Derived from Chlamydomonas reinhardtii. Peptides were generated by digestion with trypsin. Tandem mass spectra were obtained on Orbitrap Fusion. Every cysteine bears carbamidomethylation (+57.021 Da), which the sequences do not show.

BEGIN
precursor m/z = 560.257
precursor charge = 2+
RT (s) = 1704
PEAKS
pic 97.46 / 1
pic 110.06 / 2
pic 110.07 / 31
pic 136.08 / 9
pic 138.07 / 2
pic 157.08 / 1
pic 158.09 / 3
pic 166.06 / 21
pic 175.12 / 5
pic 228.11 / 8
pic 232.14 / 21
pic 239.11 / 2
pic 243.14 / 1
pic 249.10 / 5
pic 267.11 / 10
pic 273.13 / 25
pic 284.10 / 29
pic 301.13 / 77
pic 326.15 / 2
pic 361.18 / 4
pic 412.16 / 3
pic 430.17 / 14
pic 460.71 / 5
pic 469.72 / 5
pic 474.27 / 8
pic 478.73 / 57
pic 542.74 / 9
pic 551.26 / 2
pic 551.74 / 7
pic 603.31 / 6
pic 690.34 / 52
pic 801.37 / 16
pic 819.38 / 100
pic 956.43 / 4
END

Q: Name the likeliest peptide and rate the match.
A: YHESELEGR
Assignment confidence: secure

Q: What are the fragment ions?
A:
175.12: y1 +R
232.14: y2 +G
361.18: y3 +E
474.27: y4 +L
603.31: y5 +E
690.34: y6 +S
819.38: y7 +E
956.43: y8 +H
478.73: y8++
301.13: b2 +YH
430.17: b3 +E
158.09: y1-NH3
801.37: y7-H2O
469.72: y8-H2O++
412.16: b3-H2O
273.13: a2
551.26: precursor-H2O++
551.74: precursor-NH3++
239.11: HE-CO internal
243.14: EL internal
249.10: HE-H2O internal
267.11: HE internal
110.07: immonium H
136.08: immonium Y

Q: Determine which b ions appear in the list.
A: b2 and b3.

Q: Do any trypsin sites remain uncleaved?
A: Count: 0.